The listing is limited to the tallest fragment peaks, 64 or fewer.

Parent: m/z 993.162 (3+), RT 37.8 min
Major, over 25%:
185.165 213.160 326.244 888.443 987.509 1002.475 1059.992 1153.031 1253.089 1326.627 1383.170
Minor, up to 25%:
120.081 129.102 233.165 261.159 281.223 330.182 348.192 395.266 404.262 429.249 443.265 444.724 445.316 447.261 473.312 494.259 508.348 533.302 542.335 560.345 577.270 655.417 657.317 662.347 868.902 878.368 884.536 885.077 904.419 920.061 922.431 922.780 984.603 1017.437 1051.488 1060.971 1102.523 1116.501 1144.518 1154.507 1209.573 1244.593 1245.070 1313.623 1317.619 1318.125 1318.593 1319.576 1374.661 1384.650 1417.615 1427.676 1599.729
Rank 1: VIIFSIWDPVAHGDNPNDVPEEERTK
Match probability: 99%
Lower-ranked matches: n/a
Modified residues: none | Molecular formula: C133H201N35O43 | Theoretical neutral mass: 2976.4618 Da | Share of listed intensity explained: 85% | Cleavages seen: 17 of 25 | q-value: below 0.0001 | Protein match: DUF3472 domain-containing protein (Amuc_1603, B2ULN6) | Observed mass: 2976.464 Da
Annotated peaks:
120.081: Imm-F
129.102: y1-18
185.165: a2
213.160: b2
233.165: internal IF-28
261.159: internal IF
326.244: b3
330.182: internal IFS-18
348.192: internal IFS
404.262: y3
444.724: y7^2
445.316: a4
473.312: b4
494.259: y8^2
533.302: y4
542.335: b5-18
560.345: b5
577.270: internal PVAHGD
655.417: b6-18
657.317: y11^2
662.347: y5
868.902: y15^2
888.443: y7
904.419: y16^2
987.509: y8
1002.475: y18^2
1051.488: y19-17^2
1059.992: y19^2
1144.518: y20-17^2
1153.031: y20^2
1209.573: y21^2
1253.089: y22^2
1313.623: y11
1317.619: y23-18^2
1318.125: y23-18^2 iso1
1326.627: y23^2
1374.661: y24-17^2
1383.170: y24^2
1427.676: y12
1599.729: y14

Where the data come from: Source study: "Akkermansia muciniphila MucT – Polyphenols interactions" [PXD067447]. Sampled organism(s): Akkermansia muciniphila ATCC BAA-835. Sample conditions: strain: MucT (ATCC BAA-835); material: cells; medium: basal medium; treatment: vehicle control; time: 12 h. Protein cleavage by trypsin. Acquisition: HCD on Orbitrap Exploris 480.